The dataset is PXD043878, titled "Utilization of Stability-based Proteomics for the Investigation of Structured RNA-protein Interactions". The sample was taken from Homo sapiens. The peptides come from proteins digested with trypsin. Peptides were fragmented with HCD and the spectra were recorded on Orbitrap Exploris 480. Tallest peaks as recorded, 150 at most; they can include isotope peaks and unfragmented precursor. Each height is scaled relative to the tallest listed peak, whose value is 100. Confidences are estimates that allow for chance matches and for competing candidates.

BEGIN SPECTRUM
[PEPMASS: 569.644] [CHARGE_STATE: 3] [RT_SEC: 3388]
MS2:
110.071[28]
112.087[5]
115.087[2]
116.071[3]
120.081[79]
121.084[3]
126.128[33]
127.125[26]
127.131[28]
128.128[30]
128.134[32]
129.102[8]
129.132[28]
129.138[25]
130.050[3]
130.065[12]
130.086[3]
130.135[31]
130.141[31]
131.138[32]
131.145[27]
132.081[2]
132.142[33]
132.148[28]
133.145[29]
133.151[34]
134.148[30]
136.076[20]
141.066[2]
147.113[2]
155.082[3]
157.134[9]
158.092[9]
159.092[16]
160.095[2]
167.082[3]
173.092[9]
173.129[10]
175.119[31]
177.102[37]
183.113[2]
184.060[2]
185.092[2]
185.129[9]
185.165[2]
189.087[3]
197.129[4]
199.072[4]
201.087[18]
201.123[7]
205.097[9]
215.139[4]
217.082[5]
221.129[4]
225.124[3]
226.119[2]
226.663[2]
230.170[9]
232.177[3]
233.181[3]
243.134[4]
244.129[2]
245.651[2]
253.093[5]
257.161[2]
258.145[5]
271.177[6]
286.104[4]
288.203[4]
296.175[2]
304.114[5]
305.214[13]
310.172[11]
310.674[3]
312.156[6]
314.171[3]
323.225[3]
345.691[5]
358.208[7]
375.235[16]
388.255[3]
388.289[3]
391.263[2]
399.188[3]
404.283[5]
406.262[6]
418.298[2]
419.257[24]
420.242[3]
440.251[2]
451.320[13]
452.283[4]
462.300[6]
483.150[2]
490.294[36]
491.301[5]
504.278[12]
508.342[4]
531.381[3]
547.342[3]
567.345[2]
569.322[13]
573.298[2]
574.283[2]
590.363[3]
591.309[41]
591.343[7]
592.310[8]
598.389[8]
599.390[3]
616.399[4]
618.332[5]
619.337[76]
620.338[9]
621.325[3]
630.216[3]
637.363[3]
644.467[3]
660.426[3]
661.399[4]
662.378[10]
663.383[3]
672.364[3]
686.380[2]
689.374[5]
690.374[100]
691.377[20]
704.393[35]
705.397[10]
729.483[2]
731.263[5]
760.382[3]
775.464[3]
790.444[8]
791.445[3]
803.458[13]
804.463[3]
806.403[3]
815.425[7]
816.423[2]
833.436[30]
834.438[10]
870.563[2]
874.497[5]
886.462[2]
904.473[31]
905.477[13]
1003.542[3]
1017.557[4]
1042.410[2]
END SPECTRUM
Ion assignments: y1 +R at 175.119, y2 +L at 288.203, y3 +S at 375.235, y4 +E at 504.278, y5 +S at 591.309, y6 +L at 704.393, y7 +E at 833.436, y8 +A at 904.473, y9 +L at 1017.557, b1 +[+304.2071]-N at 419.257, b2 +A at 490.294, b3 +E at 619.337, b4 +A at 690.374, b5 +L at 803.458, b6 +A at 874.497, b7 +E at 1003.542, y1-17 at 158.092, y2-17 at 271.177, y3-17 at 358.208, y4-17^2 at 244.129, y5-18 at 573.298, y5-17 at 574.283, y6-18 at 686.380, y7-18 at 815.425, y8-18 at 886.462, b4-18 at 672.364, a1 at 391.263, a2 at 462.300, a3 at 591.343, a4 at 662.378, a5 at 775.464, int AL-28 at 157.134, int AE-28 at 173.092, int LS-28 at 173.129, int LS-18 at 183.113, int AL at 185.129, int SE-28 at 189.087, int SE-18 at 199.072, int AE at 201.087, int LS at 201.123, int EL-28 at 215.139, int SE at 217.082, int EL-18 at 225.124, int EL at 243.134, int SES-18 at 286.104, int SES at 304.114, int EAL at 314.171, Imm-R-17 at 112.087, whole tag at 305.214, reporter ion at 126.128, reporter ion at 127.125, reporter ion at 127.131, reporter ion at 128.128, reporter ion at 128.134, reporter ion at 129.132, reporter ion at 129.138, reporter ion at 130.135, reporter ion at 130.141, reporter ion at 131.138, reporter ion at 131.145, reporter ion at 132.142, reporter ion at 132.148, reporter ion at 133.145, reporter ion at 133.151, reporter ion at 134.148, b2 M+1 at 491.301, y5 M+1 at 592.310, b3 M+1 at 620.338, a4 M+1 at 663.383, b4 M+1 at 691.377, y6 M+1 at 705.397, b5 M+1 at 804.463, y7-18 M+1 at 816.423, y7 M+1 at 834.438, y8 M+1 at 905.477
Ranked matches:
1. [+304.2071]-NAEALAELSESLR | 0.99
Formula: C66[13C]7H124N18[15N]2O26; Calculated mass: 1705.9171 Da; Matched intensity: 72%; Cleavages seen: 12 of 12; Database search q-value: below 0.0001; Measured neutral mass: 1705.910 Da